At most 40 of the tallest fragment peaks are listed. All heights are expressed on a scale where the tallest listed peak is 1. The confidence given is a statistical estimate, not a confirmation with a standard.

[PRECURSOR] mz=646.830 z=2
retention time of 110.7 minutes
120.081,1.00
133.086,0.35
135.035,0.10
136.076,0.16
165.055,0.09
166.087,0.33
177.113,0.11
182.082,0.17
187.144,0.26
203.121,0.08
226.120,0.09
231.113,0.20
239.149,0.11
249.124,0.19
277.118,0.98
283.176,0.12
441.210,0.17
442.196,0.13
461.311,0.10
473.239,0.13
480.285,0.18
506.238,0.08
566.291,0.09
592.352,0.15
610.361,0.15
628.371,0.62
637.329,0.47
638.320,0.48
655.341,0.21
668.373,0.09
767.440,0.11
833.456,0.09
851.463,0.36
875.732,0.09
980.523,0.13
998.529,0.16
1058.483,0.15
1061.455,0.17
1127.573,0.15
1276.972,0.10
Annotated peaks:
m/z 120.081: F immonium
m/z 277.118: y2-H2O
m/z 638.320: y5
m/z 637.329: b7-H2O
m/z 851.463: b9
m/z 166.087: y1
m/z 187.144: a2
m/z 655.341: b7
m/z 998.529: b10
m/z 1127.573: b11
m/z 980.523: b10-H2O
m/z 442.196: y3
m/z 473.239: int. PVFE
m/z 833.456: b9-H2O
m/z 226.120: int. PQ
m/z 566.291: b6-H2O
Suggested sequence: TISGPQAPVFEF, 90%
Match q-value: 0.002
Observed mass: 1291.645 Da
Residues whose order the peaks leave open: T1-A7, P8-V9

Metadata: Source species: Homo sapiens. Take into account that no protease digestion was applied to these peptides. Acquired on Orbitrap Ascend.